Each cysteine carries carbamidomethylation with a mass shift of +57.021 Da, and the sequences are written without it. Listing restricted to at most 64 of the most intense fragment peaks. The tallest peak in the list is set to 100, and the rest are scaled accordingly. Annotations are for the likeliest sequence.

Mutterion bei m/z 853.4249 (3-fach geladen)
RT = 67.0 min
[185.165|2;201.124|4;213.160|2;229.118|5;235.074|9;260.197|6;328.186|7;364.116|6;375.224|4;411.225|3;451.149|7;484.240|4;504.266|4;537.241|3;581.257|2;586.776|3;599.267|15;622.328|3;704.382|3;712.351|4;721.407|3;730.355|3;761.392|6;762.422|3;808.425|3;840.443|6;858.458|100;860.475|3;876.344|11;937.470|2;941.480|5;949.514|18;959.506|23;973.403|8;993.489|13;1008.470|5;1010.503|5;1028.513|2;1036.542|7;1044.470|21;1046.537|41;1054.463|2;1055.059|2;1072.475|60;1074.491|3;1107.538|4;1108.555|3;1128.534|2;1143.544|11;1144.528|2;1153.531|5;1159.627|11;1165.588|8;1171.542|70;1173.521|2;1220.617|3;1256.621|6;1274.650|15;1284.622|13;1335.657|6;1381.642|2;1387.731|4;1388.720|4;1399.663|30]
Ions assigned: y8 at 858.458, b11 at 1171.542, b10 at 1072.475, y10 at 1046.537, b13 at 1399.663, y9 at 959.506, y12 at 1274.650, int(PGSLED) at 599.267, b12 at 1284.622, a11 at 1143.544, y11 at 1159.627, b8 at 876.344, b2 at 235.074, b9 at 973.403, int(VID) at 328.186, b4 at 451.149, b13-CH4SO at 1335.657, y2 at 260.197, y8-H2O at 840.443, b3 at 364.116, int(ID) at 229.118, b10-CH4SO at 1008.470, b11-H2O at 1153.531, b11-CH4SO at 1107.538, int(PGSLE) at 484.240, y13 at 1387.731, int(LS) at 201.124, y3 at 375.224, y4 at 504.266, int(PGRDPV) at 622.328, int(DPVV) at 411.225, y6 at 704.382, int(VI-CO) at 185.165, b13-H2O at 1381.642, int(VI) at 213.160, b10-H2O at 1054.463
Potential peptides:
- SM(+15.99)ESPGRDPVVIDLSTPGSLEDLK 99%
Modifications: oxidation on M2
Monoisotopic mass: 2557.2581 Da
Error: -2.1 ppm
Explained intensity: 78%
Bond coverage: 16 of 23
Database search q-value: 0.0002
Protein's organism: Sordaria macrospora
Measured neutral mass: 2557.253 Da

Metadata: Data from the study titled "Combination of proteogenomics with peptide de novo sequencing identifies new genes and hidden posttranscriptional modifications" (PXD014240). Organism of origin: Sordaria macrospora. Sample details: strain: R19027 (wild type); genotype: wild type; genome: PRJNA391581; material: mycelium; time: 7 days; medium: BMM liquid medium; method: trypsin digestion, pH 8. Digestion was done with trypsin.